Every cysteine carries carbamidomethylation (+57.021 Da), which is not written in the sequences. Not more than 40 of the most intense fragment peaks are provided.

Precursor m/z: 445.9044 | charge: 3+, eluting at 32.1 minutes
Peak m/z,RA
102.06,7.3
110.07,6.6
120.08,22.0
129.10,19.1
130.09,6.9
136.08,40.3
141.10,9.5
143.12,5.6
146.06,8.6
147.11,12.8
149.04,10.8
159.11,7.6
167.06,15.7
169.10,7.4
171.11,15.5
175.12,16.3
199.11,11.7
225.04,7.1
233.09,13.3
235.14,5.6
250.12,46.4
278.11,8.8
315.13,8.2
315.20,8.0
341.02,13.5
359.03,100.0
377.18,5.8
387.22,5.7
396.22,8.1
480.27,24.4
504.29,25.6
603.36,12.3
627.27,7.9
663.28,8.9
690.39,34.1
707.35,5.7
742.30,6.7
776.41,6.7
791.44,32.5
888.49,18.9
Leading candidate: NYVAPTSVSNKR, probability 0.99
Cleavages seen: 8 of 11; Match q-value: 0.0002; Protein's organism: Segatella baroniae; Measured neutral mass: 1334.691 Da
Ion assignments: y1 175.12 | y4 504.29 | y5 603.36 | y6 690.39 | y7 791.44 | y7²⁺ 396.22 | y8 888.49 | y9²⁺ 480.27 | b2 278.11 | b3 377.18 | y7-H2O²⁺ 387.22 | a2 250.12 | internal AP-CO 141.10 | internal VA-CO 143.12 | internal AP 169.10 | internal VA 171.11 | internal PT 199.11 | immonium Y 136.08

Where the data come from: This sample is of Segatella baroniae B14 origin. Experimental condition: strain: B14; material: cells; medium: M2-B. Proteins were subjected to digestion with trypsin. Spectra were recorded on Q Exactive HF using HCD fragmentation.